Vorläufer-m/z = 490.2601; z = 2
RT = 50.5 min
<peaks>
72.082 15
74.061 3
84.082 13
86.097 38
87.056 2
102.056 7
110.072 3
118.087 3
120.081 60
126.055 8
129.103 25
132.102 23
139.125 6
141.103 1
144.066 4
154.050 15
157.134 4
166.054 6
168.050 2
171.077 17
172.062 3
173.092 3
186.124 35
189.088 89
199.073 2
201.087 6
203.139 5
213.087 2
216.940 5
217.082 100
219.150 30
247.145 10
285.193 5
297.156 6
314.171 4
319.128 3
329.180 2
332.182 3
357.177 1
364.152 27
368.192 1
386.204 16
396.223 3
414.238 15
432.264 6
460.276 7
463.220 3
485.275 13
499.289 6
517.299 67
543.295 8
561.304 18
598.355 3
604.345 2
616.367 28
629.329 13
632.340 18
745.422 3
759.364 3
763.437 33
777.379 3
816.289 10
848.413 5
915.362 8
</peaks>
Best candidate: SEFVGKEAI
Confidence in the match: 0.99
Lower-ranked matches: none found
Molecular formula: C44H70N10O15; Calculated mass: 978.5022 Da; Explained intensity: 76%; Cleavages seen: 7 of 8; Protein: Cholesterol transporter ABCA5 (ABCA5, Q8WWZ7); Location: 470-478; Observed mass: 978.506 Da
Peak annotations: 72.082 = immonium V; 84.082 = immonium K-17; 86.097 = immonium L/I; 102.056 = immonium E; 120.081 = immonium F; 132.102 = y1; 173.092 = internal EA-28; 186.124 = internal GK; 189.088 = a2; 199.073 = b2-18; 201.087 = internal EA; 203.139 = y2; 217.082 = b2; 219.150 = internal FV-28; 247.145 = internal FV; 285.193 = internal VGK; 314.171 = y3-18; 329.180 = internal KEA; 332.182 = y3; 364.152 = b3; 386.204 = internal GKEA; 414.238 = internal VGKE; 432.264 = internal FVGK; 460.276 = y4; 463.220 = b4; 499.289 = y5-18; 517.299 = y5; 598.355 = y6-18; 616.367 = y6; 745.422 = y7-18; 759.364 = b7-18; 763.437 = y7; 777.379 = b7; 848.413 = b8

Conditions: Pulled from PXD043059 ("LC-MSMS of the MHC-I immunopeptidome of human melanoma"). The sample under study is from Homo sapiens. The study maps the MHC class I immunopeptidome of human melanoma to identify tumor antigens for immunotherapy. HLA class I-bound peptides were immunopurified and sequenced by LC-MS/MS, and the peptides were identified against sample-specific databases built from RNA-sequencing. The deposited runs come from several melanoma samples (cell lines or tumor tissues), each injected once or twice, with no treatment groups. Sample details: extract: MHC class I immunoprecipitated peptides. The experiment did not involve protease digestion of the sample. Spectrometer: orbitrap.